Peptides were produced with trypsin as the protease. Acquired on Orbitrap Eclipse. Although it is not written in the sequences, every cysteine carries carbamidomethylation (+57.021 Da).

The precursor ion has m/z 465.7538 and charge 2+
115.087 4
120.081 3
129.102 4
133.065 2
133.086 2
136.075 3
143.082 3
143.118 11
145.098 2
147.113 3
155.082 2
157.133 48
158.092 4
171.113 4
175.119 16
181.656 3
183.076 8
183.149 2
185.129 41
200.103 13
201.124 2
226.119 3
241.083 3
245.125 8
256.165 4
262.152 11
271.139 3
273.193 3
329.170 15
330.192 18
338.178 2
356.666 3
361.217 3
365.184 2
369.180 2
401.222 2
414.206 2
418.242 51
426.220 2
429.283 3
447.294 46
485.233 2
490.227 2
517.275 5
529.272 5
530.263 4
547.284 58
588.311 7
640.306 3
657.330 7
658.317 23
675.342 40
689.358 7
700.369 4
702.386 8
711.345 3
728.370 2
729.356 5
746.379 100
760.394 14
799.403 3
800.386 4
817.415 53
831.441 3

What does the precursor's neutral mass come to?
Computed: 929.493 Da. Method: (m/z − 1.00728) × 2.

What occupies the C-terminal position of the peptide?
R (arginine).

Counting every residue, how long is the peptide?
The peptide is 9 residues long.

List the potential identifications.
1. LAAQEGVSR (0.99)

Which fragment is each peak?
{"y7": 746.379, "y5": 547.284, "y8": 817.415, "y4": 418.242, "a2": 157.133, "b2": 185.129, "y6": 675.342, "y6-17": 658.317, "y1": 175.119, "y6-18^2+": 329.170, "int. AQ": 200.103, "y2": 262.152, "y2-17": 245.125, "y6-18": 657.330, "y5-18": 529.272, "y7-17": 729.356, "y5-17": 530.263, "y1-17": 158.092, "y8-17": 800.386, "b3": 256.165, "int. AA-28": 115.087, "int. AA": 143.082, "y8-18": 799.403, "y3": 361.217, "int. AAQ": 271.139, "y7-18": 728.370, "y7-17^2+": 365.184, "y6^2+": 338.178}

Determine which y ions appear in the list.
y1, y2, y3, y4, y5, y6, y7 and y8.

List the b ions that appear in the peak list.
b2 and b3.

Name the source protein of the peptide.
Putative antitoxin VapB10 (vapB10, P9WLZ1), residues 19 to 27.

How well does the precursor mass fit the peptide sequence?
m/z (calc) = 465.7538; error = 0.0 ppm.